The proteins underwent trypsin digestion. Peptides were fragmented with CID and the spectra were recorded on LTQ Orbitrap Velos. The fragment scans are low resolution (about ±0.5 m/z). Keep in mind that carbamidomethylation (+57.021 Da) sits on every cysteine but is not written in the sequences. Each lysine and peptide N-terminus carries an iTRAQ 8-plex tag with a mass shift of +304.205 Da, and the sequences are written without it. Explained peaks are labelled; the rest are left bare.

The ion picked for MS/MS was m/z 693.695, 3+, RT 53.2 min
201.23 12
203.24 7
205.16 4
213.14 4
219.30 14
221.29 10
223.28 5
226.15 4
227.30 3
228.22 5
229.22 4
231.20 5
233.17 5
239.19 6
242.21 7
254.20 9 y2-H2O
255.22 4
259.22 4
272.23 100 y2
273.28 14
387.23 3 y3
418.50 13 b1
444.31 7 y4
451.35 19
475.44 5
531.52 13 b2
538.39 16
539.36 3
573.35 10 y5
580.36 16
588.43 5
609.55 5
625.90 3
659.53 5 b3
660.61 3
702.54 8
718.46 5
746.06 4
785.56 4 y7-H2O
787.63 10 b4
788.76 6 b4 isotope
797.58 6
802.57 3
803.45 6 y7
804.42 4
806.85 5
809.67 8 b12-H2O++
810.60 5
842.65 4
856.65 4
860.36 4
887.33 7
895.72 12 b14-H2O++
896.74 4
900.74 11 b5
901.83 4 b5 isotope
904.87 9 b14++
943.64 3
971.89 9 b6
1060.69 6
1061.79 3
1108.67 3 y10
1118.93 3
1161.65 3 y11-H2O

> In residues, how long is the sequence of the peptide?
16 residues.

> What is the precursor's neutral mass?
(m/z − 1.00728) × 3 = 2078.063 Da.

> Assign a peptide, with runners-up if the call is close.
1. LLQQLAM[Oxidation]TGTEEGDPR (high, 99%)

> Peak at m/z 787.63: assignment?
The peak at m/z 787.63 is assigned to b4, which represents the first 4 residues (LLQQ), charge 1+.